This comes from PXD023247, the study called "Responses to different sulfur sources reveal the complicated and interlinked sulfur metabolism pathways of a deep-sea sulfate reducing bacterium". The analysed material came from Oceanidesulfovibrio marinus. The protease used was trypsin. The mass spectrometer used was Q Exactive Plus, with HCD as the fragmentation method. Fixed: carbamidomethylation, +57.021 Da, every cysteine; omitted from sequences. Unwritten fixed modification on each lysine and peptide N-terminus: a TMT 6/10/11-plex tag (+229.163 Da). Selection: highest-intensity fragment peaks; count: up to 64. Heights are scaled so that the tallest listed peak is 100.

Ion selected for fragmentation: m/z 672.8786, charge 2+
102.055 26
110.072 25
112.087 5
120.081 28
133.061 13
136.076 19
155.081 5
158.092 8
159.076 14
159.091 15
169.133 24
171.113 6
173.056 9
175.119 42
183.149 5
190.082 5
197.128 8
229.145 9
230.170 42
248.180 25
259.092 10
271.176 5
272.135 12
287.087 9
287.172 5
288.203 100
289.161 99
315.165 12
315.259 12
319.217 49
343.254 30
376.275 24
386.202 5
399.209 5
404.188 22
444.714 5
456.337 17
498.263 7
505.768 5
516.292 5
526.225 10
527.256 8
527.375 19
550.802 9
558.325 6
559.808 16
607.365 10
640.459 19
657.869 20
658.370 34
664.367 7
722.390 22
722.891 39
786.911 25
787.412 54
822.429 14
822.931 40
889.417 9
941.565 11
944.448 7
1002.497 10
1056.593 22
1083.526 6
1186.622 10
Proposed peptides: {"LIALWDDNR": "99%"}
Mods: only the fixed ones | Elemental formula: C58[13C]4H98N15[15N]O17 | Calculated monoisotopic mass: 1343.7400 Da | Precursor error: +1.9 ppm | Matched intensity: 34% | Bonds covered: 7 of 8 | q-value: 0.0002 | Organism: Oceanidesulfovibrio marinus | Order taken from the database: W5-D6
Peaks accounted for: y2 at 289.161; cleaved tag at 230.170; y1 at 175.119; b1 at 343.254; y3 at 404.188; b7 at 1056.593; b3 at 527.375; b4 at 640.459; b2 at 456.337; imm W at 159.091; y2-NH3 at 272.135; a1 at 315.259; b6 at 941.565; y8 at 1002.497; y7 at 889.417; y1-NH3 at 158.092; precursor-NH3²⁺ at 664.367; imm R-NH3 at 112.087